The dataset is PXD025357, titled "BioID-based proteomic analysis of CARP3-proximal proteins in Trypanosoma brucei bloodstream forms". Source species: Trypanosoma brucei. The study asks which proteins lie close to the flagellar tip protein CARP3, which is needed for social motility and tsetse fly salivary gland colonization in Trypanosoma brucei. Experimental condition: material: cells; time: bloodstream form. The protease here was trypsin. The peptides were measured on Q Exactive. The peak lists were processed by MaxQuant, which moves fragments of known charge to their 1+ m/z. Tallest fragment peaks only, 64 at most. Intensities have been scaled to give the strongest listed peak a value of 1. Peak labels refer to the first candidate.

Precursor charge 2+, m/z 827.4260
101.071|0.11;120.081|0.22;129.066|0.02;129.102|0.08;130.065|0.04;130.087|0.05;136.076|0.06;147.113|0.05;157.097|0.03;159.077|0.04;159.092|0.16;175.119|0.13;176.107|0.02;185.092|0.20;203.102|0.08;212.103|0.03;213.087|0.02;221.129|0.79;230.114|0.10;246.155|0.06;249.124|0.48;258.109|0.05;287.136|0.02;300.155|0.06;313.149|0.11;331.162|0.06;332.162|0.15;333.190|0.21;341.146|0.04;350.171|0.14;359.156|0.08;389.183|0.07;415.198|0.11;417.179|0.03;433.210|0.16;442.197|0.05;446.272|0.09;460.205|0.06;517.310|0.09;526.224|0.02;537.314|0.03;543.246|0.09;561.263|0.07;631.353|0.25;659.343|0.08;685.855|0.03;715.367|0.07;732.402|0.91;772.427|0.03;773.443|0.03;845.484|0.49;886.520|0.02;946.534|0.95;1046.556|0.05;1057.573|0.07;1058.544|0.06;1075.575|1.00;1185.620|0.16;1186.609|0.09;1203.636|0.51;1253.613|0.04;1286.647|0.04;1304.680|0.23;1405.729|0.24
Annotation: y_1 +R (175.119) | y_2 +A (246.155) | y_3 +S (333.190) | y_4 +L (446.272) | y_5 +A (517.310) | y_6 +N (631.353) | y_7 +T (732.402) | y_8 +I (845.484) | y_9 +T (946.534) | y_10 +E (1075.575) | y_11 +Q (1203.636) | y_12 +T (1304.680) | y_13 +T (1405.729) | b_2 +TF (249.124) | b_3 +T (350.171) | y_7-NH3 (715.367) | y_10-H2O (1057.573) | y_10-NH3 (1058.544) | y_11-H2O (1185.620) | y_11-NH3 (1186.609) | b_3-H2O (332.162) | b_4-H2O (433.210) | b_5-H2O (561.263) | a_2 (221.129) | int SA (159.077) | int TT-H2O (185.092) | int TT (203.102) | int TQ-H2O (212.103) | int TQ (230.114) | int QE (258.109) | int TNA (287.136) | int TTQ-H2O (313.149) | int TTQ (331.162) | int TQE-H2O (341.146) | int TQE (359.156) | int TTQE (460.205) | imm Q (101.071) | imm F (120.081)
Best match: TFTTQETITNALSAR, firm, 99%
PTMs: none
Molecular formula: C70H116N20O26
Mass error: +0.3 ppm
Share of listed intensity explained: 87%
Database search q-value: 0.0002
Order not fixed by the main ion series: T1-F2